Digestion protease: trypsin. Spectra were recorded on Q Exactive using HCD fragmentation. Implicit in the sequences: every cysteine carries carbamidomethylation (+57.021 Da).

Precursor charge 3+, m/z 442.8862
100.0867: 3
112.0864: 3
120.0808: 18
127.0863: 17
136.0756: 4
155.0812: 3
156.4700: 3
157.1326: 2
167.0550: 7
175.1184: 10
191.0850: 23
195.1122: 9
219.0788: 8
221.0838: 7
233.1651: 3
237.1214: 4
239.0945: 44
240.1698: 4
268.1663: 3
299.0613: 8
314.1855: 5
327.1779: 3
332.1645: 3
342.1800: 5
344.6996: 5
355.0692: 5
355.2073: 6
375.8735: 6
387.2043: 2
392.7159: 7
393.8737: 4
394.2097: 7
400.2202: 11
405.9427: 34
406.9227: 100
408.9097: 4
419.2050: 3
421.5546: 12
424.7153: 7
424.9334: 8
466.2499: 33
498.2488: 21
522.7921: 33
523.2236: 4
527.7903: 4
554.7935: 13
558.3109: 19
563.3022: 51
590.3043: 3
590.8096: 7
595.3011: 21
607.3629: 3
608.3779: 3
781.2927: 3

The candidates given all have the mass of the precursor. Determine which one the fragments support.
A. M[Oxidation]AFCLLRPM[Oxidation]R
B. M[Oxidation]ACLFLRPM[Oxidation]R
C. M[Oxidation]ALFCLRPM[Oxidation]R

(C)
Ion matches (b and y): 6 for A, 6 for B and 9 for C.

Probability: 99%
Fragment ions: 522.7921 -> y8-CH4SO(2+) | 466.2499 -> y7-CH4SO(2+) | 191.0850 -> a2 | 498.2488 -> y7(2+) | 558.3109 -> y9-CH4SO(2+) | 120.0808 -> imm. F | 554.7935 -> y8(2+) | 421.5546 -> parent-CH4SO(3+) | 175.1184 -> y1 | 219.0788 -> b2 | 424.7153 -> y6(2+) | 392.7159 -> y6-CH4SO(2+) | 355.2073 -> y3-CH4SO | 344.6996 -> y5(2+) | 393.8737 -> y9(3+) | 419.2050 -> y3 | 268.1663 -> b3-CH4SO | 590.3043 -> y9(2+) | 332.1645 -> b3 | 155.0812 -> b2-CH4SO | 112.0864 -> imm. R-NH3